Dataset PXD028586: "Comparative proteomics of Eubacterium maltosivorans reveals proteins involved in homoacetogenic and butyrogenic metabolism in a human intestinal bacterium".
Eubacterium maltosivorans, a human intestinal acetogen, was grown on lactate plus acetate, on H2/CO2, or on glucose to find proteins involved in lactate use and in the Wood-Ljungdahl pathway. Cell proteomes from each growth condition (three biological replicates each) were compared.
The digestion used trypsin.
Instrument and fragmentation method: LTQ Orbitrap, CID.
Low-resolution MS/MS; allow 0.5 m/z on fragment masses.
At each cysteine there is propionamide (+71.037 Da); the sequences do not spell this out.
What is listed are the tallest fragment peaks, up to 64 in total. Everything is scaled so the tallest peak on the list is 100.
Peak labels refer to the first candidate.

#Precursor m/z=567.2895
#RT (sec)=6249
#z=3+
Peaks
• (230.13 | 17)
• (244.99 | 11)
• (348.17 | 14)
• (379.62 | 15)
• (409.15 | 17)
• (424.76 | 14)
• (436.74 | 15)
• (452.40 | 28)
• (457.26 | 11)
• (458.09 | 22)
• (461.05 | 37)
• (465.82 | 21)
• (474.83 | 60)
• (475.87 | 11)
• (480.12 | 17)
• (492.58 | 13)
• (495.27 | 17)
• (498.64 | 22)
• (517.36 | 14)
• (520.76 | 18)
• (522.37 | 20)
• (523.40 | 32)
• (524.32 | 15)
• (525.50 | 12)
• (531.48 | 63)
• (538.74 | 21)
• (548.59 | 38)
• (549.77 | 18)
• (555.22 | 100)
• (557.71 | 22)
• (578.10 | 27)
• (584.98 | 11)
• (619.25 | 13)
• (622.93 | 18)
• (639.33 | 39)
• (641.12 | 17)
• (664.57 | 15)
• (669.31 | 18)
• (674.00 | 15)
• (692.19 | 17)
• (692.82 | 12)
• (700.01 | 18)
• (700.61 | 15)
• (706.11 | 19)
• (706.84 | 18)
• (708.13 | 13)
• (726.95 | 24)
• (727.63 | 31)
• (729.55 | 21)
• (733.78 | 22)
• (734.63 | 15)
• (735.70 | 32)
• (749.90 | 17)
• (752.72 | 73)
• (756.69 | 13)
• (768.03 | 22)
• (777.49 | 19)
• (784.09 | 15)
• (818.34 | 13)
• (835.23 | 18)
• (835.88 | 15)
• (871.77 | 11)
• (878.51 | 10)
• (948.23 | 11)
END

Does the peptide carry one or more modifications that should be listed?
No modification to report.

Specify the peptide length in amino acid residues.
The peptide is 14 residues long.

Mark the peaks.
735.70 y12++ | 230.13 b2 | 578.10 b5 | 706.11 b6 | 835.23 b7 | 948.23 b8 | 474.83 b8++ | 531.48 b9++ | 777.49 b13++ | 639.33 y5 or b11++

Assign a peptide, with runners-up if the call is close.
DNGKYQEILDTYIK (almost certain, 99%)

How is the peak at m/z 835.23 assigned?
Peak m/z 835.23 -> b7: the first 7 residues (DNGKYQE), charge 1+.

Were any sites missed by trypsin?
Missed cleavage count: 1; located after K4.

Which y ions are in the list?
y12.